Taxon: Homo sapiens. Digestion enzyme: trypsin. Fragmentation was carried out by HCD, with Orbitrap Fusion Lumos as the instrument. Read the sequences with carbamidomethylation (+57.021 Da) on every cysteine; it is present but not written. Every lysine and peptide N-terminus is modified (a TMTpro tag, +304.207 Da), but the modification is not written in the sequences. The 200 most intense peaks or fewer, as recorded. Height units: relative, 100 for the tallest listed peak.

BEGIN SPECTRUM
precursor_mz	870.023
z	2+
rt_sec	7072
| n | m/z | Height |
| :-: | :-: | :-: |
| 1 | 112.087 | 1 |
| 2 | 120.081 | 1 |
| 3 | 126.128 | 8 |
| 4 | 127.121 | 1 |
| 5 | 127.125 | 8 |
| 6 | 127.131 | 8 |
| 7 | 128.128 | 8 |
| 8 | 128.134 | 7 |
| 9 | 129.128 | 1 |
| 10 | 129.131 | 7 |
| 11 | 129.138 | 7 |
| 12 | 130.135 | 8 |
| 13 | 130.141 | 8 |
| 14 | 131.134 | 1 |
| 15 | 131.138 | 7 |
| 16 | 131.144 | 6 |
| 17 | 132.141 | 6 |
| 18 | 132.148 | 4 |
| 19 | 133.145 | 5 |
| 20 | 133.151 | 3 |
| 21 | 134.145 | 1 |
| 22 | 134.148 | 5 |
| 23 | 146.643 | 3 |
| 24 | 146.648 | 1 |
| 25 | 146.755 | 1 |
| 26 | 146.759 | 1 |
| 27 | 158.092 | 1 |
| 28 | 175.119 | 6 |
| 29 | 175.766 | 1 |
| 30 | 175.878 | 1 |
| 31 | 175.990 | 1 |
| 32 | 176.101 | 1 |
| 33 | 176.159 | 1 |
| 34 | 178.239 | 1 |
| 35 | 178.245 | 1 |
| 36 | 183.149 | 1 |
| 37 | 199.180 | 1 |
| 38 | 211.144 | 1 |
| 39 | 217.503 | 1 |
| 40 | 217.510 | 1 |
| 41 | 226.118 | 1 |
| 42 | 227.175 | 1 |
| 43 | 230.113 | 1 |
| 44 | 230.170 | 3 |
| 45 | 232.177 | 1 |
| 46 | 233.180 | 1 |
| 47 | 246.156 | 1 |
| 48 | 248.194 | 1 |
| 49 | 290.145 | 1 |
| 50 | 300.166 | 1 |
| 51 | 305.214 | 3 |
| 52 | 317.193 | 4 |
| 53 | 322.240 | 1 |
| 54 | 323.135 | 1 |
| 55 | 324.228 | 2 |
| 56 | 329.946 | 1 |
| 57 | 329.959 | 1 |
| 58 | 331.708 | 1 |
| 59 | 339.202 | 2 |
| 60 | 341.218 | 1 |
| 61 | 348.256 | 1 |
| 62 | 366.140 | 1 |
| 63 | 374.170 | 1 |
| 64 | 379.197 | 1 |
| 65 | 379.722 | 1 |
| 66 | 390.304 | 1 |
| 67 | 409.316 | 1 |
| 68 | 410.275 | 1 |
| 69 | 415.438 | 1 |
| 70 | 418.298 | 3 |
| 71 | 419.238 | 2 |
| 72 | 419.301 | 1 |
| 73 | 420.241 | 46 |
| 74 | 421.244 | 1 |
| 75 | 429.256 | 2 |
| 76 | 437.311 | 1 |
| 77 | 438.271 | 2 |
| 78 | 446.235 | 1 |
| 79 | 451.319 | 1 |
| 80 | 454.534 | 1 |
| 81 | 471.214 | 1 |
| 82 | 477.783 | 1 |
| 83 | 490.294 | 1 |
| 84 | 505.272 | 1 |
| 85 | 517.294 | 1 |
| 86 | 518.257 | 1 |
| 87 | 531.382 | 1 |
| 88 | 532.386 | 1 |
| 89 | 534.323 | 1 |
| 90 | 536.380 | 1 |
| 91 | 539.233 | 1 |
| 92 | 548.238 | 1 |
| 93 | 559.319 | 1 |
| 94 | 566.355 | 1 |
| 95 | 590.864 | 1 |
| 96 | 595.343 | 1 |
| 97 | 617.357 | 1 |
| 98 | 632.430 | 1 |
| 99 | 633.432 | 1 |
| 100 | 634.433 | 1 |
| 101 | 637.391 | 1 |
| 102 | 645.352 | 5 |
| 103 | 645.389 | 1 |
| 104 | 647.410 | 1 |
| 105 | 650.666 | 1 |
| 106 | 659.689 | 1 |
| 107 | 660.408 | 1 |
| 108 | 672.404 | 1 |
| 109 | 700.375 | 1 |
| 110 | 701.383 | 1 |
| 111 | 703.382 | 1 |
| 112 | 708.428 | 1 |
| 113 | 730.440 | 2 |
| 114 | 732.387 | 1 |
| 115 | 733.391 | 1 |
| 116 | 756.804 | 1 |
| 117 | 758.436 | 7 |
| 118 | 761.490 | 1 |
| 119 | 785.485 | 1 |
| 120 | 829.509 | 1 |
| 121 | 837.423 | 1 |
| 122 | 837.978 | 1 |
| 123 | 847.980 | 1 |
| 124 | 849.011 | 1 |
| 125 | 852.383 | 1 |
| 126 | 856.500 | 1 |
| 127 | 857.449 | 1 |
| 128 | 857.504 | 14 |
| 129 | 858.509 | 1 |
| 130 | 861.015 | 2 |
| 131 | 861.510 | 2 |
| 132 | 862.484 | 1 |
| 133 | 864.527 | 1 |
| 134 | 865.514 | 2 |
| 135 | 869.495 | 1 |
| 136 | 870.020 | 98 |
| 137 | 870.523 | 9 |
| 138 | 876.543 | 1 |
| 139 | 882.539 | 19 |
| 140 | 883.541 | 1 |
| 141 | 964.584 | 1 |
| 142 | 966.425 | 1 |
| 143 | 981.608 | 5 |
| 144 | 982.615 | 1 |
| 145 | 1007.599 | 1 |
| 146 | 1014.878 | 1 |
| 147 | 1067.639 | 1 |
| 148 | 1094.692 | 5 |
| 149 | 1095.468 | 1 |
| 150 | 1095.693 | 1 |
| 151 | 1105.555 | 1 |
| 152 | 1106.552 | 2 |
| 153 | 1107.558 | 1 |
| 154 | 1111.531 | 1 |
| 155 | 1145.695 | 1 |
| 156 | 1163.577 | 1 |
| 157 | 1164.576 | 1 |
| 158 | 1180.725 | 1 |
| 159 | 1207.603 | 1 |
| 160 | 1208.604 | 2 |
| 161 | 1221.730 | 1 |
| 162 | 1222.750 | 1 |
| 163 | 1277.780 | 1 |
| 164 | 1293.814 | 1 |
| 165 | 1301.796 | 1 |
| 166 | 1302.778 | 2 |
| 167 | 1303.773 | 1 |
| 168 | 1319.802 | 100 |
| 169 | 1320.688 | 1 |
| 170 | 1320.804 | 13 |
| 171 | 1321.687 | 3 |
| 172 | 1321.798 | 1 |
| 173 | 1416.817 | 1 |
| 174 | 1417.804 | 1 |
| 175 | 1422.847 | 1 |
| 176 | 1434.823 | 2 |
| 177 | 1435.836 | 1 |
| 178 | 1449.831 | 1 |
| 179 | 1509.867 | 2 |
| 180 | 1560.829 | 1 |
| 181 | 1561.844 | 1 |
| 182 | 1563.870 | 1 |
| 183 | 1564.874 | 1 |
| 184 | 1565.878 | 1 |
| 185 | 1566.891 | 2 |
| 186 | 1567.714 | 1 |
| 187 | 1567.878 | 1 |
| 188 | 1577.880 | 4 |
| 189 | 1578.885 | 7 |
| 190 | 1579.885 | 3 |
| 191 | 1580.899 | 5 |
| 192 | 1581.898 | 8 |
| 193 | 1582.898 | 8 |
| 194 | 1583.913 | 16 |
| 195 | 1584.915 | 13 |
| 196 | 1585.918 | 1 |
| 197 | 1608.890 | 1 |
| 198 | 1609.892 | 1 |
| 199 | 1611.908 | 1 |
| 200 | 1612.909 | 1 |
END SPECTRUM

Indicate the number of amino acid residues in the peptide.
13 residues.

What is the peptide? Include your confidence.
#1 DPQLVPILIEAAR: confident

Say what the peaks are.
ion	m/z
y12	1319.802
p^2+	870.020
b1	420.241
y8	882.539
b5	857.504
y12 iso1	1320.804
p^2+ iso1	870.523
reporter ion	128.128
reporter ion	126.128
reporter ion	130.135
reporter ion	127.125
reporter ion	130.141
reporter ion	127.131
reporter ion	129.131
reporter ion	129.138
reporter ion	128.134
b4	758.436
reporter ion	131.138
reporter ion	132.141
reporter ion	131.144
y1	175.119
reporter ion	134.148
y9	981.608
y10	1094.692
reporter ion	133.145
b3	645.352
y3	317.193
reporter ion	132.148
reporter ion	133.151
cleaved tag	305.214
internal PIL	324.228
p-NH3^2+	861.510
internal PQL	339.202
y12-NH3	1302.778
a4	730.440
p-H2O^2+	861.015
y8-NH3	865.514
internal PQLV	438.271
internal PQ	226.118
internal PILIE	566.355
y6	672.404
y11	1222.750
y8 iso1	883.541
a5	829.509
b8	1180.725
y4	446.235
b7	1067.639
a3	617.357
y5	559.319
b10	1422.847
y3-NH3	300.166
internal PI	211.144
internal PILI	437.311
internal PILIEA	637.391
b5 iso1	858.509
b2	517.294
y12-H2O	1301.796
b9	1293.814
y10 iso1	1095.693
b1 iso1	421.244
y7	785.485
y1-NH3	158.092
y12 iso2	1321.798
y9 iso1	982.615
internal PI-CO	183.149
y12-NH3 iso1	1303.773
y12^2+	660.408
y9-NH3	964.584
internal IL-CO	199.180
y2	246.156
reporter ion	134.145
internal IL	227.175
reporter ion	131.134
imm R-NH3	112.087
reporter ion	127.121
y8-H2O	864.527
internal QLV	341.218
reporter ion	129.128
Another precursor seems to contribute: LITPFELTVEDR/2 at m/z 868.99, with y2 290.145, y4 518.257, b2 531.382, b3 632.430, y6 732.387, y9 1105.555